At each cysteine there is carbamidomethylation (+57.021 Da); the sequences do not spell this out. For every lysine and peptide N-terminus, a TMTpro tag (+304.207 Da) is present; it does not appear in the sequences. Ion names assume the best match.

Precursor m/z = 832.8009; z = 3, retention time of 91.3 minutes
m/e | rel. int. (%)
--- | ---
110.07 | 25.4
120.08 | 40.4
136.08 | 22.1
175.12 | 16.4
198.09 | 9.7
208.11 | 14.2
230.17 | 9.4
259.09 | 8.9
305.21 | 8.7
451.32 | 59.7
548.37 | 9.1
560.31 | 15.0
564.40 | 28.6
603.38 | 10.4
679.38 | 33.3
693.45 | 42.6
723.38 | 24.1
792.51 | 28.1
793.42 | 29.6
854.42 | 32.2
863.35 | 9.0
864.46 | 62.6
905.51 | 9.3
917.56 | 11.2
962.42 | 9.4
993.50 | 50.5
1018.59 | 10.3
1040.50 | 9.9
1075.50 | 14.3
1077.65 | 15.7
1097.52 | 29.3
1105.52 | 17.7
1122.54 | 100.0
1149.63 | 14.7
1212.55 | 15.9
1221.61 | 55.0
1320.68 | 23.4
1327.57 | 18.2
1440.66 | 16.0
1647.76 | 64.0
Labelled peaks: 451.32: y1 +K; 564.40: y2 +I; 693.45: y3 +E; 792.51: y4 +V; 1077.65: y7 +GDL; 679.38: b3 +M(+15.99)QV; 793.42: b4 +N; 864.46: b5 +A; 993.50: b6 +E; 1122.54: b7 +E; 1221.61: b8 +V; 1320.68: b9 +V; 1105.52: b7-NH3; 259.09: int(EE); 305.21: tag ion
Likeliest peptide: M(+15.99)QVNAEEVVVGDLVEIK (99%)
Molecular formula: C97[13C]14H188N22[15N]4O35S | Calculated mass: 2495.3802 Da | Mass error: +0.3 ppm | Backbone bonds with an ion: 12 of 16 | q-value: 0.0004 | Protein: Sodium/potassium-transporting ATPase subunit alpha-3 (Atp1a3, P06687) | Organism: Rattus norvegicus | Order not shown by the fragments: M1-V3, G11-L13

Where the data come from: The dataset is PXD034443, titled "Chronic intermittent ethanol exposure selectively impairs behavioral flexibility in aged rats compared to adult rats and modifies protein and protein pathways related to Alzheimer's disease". In terms of species, the sample is from Rattus norvegicus. Sample details: material: hippocampus; time: young adult (8 weeks old at start); tmt mix: ethanol gavage and water gavage rats; fraction: 19. For digestion, trypsin was used. What were the spectra measured on? Q Exactive HF.